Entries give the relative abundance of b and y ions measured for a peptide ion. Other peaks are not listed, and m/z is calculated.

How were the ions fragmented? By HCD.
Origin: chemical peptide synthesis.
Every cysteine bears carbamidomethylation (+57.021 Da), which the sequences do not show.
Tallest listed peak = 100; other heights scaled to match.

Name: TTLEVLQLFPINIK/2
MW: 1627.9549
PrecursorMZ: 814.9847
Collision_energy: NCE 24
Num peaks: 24
147.113 7 y1
203.103 7 b2
260.197 7 y2
316.187 5 b3
374.240 15 y3
445.229 32 b4
487.324 3 y4
544.298 31 b5
584.377 100 y5
592.874 1 y10(2+)
657.382 18 b6
713.937 4 y12(2+)
731.445 86 y6
785.440 15 b7
844.529 46 y7
898.524 24 b8
972.588 52 y8
1045.593 15 b9
1085.672 58 y9
1184.740 23 y10
1255.730 1 b11
1313.783 12 y11
1426.867 4 y12
1482.857 3 b13

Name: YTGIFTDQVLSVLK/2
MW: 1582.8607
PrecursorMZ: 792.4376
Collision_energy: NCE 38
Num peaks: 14
147.113 44 y1
260.197 66 y2
265.118 100 b2
322.140 81 b3
359.265 28 y3
435.224 12 b4
446.297 100 y4
559.381 69 y5
658.450 25 y6
786.508 22 y7
901.535 28 y8
1002.583 50 y9
1149.651 62 y10
1319.757 16 y12

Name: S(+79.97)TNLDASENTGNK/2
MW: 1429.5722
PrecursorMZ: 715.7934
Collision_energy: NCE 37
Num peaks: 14
147.113 10 y1
261.156 23 y2
269.053 19 b2
318.177 32 y3
383.096 11 b3
419.225 39 y4
468.207 6 y9(2+)
533.268 28 y5
662.310 26 y6
749.342 65 y7
820.380 70 y8
935.406 100 y9
1048.491 57 y10
1162.533 6 y11

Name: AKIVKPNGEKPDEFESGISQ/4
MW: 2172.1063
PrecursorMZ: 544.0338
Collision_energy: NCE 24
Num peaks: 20
147.076 92 y1
200.139 13 b2
234.108 100 y2
313.223 4 b3
412.292 6 b4
518.616 2 b14(3+)
540.387 4 b5
561.630 6 b15(3+)
590.640 6 b16(3+)
609.648 45 b17(3+)
639.364 3 b12(2+)
647.342 8 b18(3+)
676.353 27 b19(3+)
703.886 2 b13(2+)
777.420 3 b14(2+)
841.941 8 b15(2+)
885.457 5 b16(2+)
913.968 100 b17(2+)
937.547 1 b9
970.510 10 b18(2+)

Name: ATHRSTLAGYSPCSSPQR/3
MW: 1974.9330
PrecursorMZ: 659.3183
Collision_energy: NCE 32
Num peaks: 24
175.119 8 y1
327.670 6 b6(2+)
384.212 6 b7(2+)
400.230 9 y3
416.193 54 y7(2+)
419.730 10 b8(2+)
448.241 27 b9(2+)
459.709 7 y8(2+)
487.262 9 y4
529.773 11 b10(2+)
573.289 15 b11(2+)
574.294 26 y5
654.332 4 b6
734.325 30 y6
767.416 9 b7
831.378 100 y7
838.453 14 b8
895.474 44 b9
902.431 5 y16(2+)
918.410 25 y8
1058.538 16 b10
1138.495 5 y10
1145.570 13 b11
1209.532 5 y11

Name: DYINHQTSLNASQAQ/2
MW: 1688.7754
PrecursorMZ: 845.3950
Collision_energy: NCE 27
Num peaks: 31
147.076 63 y1
218.114 100 y2
279.098 14 b2
346.172 18 y3
392.182 4 b3
433.204 25 y4
480.215 2 b8(2+)
504.241 10 y5
506.225 2 b4
536.757 2 b9(2+)
593.778 22 b10(2+)
618.284 12 y6
629.297 59 b11(2+)
643.283 9 b5
649.808 2 y12(2+)
672.813 14 b12(2+)
731.368 3 y7
736.842 7 b13(2+)
771.342 21 b6
772.360 45 b14(2+)
818.400 3 y8
872.390 25 b7
959.422 17 b8
1072.506 33 b9
1184.565 2 y11
1186.549 36 b10
1257.586 51 b11
1298.608 3 y12
1344.618 23 b12
1472.676 31 b13
1543.714 21 b14

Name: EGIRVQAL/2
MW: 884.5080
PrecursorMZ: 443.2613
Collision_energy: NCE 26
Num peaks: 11
132.102 100 y1
187.071 5 b2
203.139 48 y2
342.195 8 b6(2+)
377.714 6 b7(2+)
456.257 6 b4
586.367 16 y5
683.383 45 b6
699.451 8 y6
754.421 48 b7
756.473 8 y7

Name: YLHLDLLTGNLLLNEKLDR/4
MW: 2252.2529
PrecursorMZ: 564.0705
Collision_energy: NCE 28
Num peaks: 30
175.119 12 y1
277.155 2 b2
290.146 2 y2
321.666 1 b5(2+)
378.208 4 b6(2+)
387.709 8 y6(2+)
403.230 7 y3
414.214 8 b3
434.750 2 b7(2+)
444.251 27 y7(2+)
462.596 7 y12(3+)
485.274 7 b8(2+)
500.291 1 y13(3+)
500.793 47 y8(2+)
527.298 4 b4
531.325 5 y4
557.335 28 y9(2+)
614.356 31 y10(2+)
627.348 2 b11(2+)
642.325 25 b5
642.867 79 y11(2+)
660.367 9 y5
693.391 100 y12(2+)
749.933 4 y13(2+)
755.409 78 b6
774.410 22 y6
868.493 25 b7
887.495 24 y7
1000.579 8 y8
1140.605 4 b10

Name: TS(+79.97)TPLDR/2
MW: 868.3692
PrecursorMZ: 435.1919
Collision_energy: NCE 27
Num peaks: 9
175.119 8 y1
250.645 30 y4(2+)
269.053 4 b2
290.146 4 y2
301.169 1 y5(2+)
403.230 7 y3
500.283 100 y4
601.330 9 y5
768.329 1 y6

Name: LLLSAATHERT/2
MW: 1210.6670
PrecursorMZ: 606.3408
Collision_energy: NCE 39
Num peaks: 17
120.066 8 y1
227.175 79 b2
276.167 16 y2
322.162 5 y5(2+)
340.259 2 b3
357.680 5 y6(2+)
393.199 8 y7(2+)
405.209 12 y3
436.715 13 y8(2+)
493.257 9 y9(2+)
542.268 21 y4
643.316 29 y5
714.353 33 y6
785.390 33 y7
872.422 100 y8
985.506 73 y9
1098.590 6 y10

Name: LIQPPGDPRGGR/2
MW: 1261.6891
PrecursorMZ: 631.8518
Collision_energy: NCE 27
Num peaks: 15
175.119 1 y1
227.175 6 b2
289.162 2 y3
355.234 10 b3
406.212 1 y8(2+)
452.287 2 b4
454.738 42 y9(2+)
518.768 15 y10(2+)
542.316 100 y5
575.310 3 y11(2+)
714.364 1 y7
721.388 25 b7
811.417 4 y8
908.470 20 y9
1036.528 2 y10

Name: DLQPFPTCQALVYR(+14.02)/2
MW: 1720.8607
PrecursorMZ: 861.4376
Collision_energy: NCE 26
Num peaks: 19
189.135 2 y1
229.118 16 b2
352.198 5 y2
357.177 19 b3
451.266 4 y3
454.230 6 b4
561.292 47 y9(2+)
564.350 2 y4
601.298 5 b5
634.826 8 y10(2+)
635.388 1 y5
683.353 100 y11(2+)
747.382 11 y12(2+)
763.446 3 y6
923.477 4 y7
1024.524 4 y8
1121.577 65 y9
1268.646 5 y10
1365.698 69 y11

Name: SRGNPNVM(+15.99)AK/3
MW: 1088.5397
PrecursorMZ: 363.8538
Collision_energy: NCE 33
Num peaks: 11
147.113 15 y1
218.150 12 y2
244.140 7 b2
256.632 3 b5(2+)
301.162 6 b3
338.178 7 y6(2+)
365.185 13 y3
415.205 100 b4
464.254 16 y4
578.297 8 y5
626.300 5 b6